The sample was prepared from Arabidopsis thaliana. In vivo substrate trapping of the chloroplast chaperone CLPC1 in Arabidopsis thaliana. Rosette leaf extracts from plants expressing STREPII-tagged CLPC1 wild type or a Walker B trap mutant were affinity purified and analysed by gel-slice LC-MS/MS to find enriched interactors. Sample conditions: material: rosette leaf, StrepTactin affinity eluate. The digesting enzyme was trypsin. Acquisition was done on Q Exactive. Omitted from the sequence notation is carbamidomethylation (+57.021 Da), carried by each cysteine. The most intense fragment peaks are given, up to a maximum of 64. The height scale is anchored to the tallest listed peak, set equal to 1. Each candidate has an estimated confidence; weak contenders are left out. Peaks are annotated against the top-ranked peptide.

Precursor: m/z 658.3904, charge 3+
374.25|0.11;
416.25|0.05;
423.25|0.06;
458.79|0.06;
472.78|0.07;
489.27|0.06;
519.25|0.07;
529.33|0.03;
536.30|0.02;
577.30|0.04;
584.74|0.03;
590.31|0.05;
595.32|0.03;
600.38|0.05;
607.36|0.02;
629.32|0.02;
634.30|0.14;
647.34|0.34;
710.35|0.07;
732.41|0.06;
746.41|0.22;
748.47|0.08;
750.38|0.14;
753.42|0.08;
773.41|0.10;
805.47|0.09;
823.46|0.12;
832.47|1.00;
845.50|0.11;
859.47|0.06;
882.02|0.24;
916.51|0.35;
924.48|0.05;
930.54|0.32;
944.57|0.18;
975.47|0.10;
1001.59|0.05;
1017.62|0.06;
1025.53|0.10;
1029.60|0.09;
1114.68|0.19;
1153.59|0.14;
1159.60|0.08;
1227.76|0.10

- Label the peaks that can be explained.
  * 832.47 = y17^2+
* 916.51 = y10
* 647.34 = y7
* 930.54 = y19^2+
* 882.02 = y18^2+
* 746.41 = y8
* 1114.68 = b11
* 944.57 = b9
* 845.50 = b8
* 1227.76 = b12
* 1029.60 = y11
* 472.78 = b9^2+
* 489.27 = y5
* 423.25 = b8^2+
* 590.31 = y6
* 529.33 = b10^2+
* 536.30 = int PRPGQ
* 629.32 = y7-18

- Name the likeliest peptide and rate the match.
  LPVPRPGQVLGLVGTN[+0.9840]GIGK 90%

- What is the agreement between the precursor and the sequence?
  The theoretical m/z is 658.3896, which gives an error of +1.2 ppm.